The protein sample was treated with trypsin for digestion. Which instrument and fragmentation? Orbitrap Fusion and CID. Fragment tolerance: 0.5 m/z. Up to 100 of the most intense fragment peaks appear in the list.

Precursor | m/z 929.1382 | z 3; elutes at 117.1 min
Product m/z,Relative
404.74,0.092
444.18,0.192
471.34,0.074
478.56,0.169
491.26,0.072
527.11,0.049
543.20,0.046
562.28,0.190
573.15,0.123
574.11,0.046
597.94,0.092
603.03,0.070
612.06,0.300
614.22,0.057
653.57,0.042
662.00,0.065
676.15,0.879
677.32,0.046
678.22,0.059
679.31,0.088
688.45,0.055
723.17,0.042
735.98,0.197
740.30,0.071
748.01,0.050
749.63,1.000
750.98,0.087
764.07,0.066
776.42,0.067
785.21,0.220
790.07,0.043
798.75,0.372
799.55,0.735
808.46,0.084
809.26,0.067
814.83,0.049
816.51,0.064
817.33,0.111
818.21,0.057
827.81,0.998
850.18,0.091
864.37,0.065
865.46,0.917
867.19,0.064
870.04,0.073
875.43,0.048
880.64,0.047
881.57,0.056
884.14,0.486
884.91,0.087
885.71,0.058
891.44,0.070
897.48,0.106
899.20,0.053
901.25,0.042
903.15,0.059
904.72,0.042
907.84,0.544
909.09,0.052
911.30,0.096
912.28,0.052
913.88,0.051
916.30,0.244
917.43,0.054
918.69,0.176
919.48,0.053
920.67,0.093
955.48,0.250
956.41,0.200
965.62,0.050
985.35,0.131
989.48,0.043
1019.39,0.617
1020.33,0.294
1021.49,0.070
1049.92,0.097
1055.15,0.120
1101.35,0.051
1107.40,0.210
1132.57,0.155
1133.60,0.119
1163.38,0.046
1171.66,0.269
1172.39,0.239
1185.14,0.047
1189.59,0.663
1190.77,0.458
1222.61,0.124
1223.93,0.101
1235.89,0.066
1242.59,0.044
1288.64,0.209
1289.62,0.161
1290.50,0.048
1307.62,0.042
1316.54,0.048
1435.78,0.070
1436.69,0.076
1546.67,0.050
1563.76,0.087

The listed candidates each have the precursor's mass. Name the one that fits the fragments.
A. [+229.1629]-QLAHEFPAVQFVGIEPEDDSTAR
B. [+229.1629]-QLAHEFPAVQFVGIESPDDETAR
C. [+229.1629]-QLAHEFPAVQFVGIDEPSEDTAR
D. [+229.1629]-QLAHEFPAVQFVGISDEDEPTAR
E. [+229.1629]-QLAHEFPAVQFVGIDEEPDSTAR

Answer: D

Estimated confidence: 99%
Ions assigned: [(444.18, "y4"), (573.15, "y5 +E"), (817.33, "y7 +ED"), (1019.39, "y9 +SD"), (1132.57, "y10 +I"), (1189.59, "y11 +G"), (1288.64, "y12 +V"), (1435.78, "y13 +F"), (1563.76, "y14 +Q"), (916.30, "y17²⁺ +PAV"), (989.48, "y18²⁺ +F"), (471.34, "b2 +[+229.1629]-QL"), (679.31, "b4 +AH"), (808.46, "b5 +E"), (404.74, "b5²⁺"), (955.48, "b6 +F"), (478.56, "b6²⁺"), (562.28, "b8²⁺ +PA"), (1222.61, "b9 +V"), (612.06, "b9²⁺"), (676.15, "b10²⁺ +Q"), (749.63, "b11²⁺ +F"), (798.75, "b12²⁺ +V"), (827.81, "b13²⁺ +G"), (884.14, "b14²⁺ +I"), (985.35, "b16²⁺ +SD"), (1049.92, "b17²⁺ +E"), (1107.40, "b18²⁺ +D"), (1171.66, "b19²⁺ +E"), (1546.67, "y14-NH3"), (918.69, "b15-H2O²⁺"), (574.11, "y5 13C"), (818.21, "y7 13C"), (1020.33, "y9 13C"), (1133.60, "y10 13C"), (1190.77, "y11 13C"), (1289.62, "y12 13C"), (1436.69, "y13 13C")]